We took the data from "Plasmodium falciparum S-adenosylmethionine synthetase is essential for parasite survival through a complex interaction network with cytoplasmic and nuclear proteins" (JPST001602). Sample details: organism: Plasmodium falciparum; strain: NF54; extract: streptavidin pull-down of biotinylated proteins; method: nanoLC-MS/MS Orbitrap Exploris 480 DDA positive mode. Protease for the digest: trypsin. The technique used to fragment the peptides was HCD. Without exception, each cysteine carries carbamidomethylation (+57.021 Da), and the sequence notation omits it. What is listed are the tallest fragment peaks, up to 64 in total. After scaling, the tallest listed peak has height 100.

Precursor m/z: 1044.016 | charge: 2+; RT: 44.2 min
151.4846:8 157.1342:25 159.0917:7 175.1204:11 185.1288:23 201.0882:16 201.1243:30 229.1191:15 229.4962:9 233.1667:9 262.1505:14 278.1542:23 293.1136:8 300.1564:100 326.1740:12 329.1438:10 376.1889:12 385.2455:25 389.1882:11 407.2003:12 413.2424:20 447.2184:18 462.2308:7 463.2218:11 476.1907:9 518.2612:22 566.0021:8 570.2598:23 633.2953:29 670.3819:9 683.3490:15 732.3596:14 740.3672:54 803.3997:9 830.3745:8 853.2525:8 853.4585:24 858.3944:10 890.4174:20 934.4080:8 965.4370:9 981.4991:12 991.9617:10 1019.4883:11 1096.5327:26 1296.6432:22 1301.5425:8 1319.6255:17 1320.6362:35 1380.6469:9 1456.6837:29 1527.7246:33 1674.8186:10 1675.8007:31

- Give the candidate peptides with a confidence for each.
  AIDIFACSLDQIGLYEMK
Reliability: 0.99

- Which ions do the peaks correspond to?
  300.1564  b3
740.3672  y6
1527.7246  y13
201.1243  internal SL
1456.6837  y12
1096.5327  y9
385.2455  a4
157.1342  a2
853.4585  y7
278.1542  y2
570.2598  y4
185.1288  b2
1296.6432  y11
413.2424  b4
229.1191  internal ID
683.3490  y5
376.1889  internal DIF
981.4991  y8
407.2003  y3
389.1882  y3-H2O
463.2218  internal GLYE
1674.8186  y14
293.1136  internal YE

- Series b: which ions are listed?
  b2, b3 and b4.

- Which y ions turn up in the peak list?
  y2, y3, y4, y5, y6, y7, y8, y9, y11, y12, y13 and y14.